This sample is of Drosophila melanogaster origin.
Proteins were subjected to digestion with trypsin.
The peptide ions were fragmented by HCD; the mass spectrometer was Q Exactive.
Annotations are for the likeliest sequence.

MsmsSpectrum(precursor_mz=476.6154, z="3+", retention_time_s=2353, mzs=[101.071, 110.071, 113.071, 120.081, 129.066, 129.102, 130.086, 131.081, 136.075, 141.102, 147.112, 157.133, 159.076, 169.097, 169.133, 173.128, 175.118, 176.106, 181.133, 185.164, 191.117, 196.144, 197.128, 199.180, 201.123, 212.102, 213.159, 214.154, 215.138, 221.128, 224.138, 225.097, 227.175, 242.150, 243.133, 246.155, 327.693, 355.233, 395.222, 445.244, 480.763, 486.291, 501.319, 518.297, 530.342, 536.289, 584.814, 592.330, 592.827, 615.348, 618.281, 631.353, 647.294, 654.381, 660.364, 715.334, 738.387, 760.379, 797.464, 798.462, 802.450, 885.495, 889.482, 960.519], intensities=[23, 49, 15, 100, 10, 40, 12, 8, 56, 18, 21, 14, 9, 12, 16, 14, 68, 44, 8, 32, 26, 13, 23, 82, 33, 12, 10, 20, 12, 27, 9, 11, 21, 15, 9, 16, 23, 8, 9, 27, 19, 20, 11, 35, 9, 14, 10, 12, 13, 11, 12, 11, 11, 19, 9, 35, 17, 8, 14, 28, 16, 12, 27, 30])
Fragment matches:
- immonium Q, 101.071
- y1, 175.118
- a2, 199.180
- b2, 227.175
- b3, 355.233
- y8²⁺, 445.244
- y9²⁺, 480.763
- y4, 530.342
- y11-H2O²⁺, 592.330
- y11-NH3²⁺, 592.827
- y7, 802.450
- y8, 889.482
- y9, 960.519
Best candidate: LIQLASGNTNLKR
P(correct): 0.99
Mods: none; Chemical formula: C61H110N20O19; Bond coverage: 7 of 12; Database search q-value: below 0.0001; Residues whose order the peaks leave open: G7-T9, N10-K12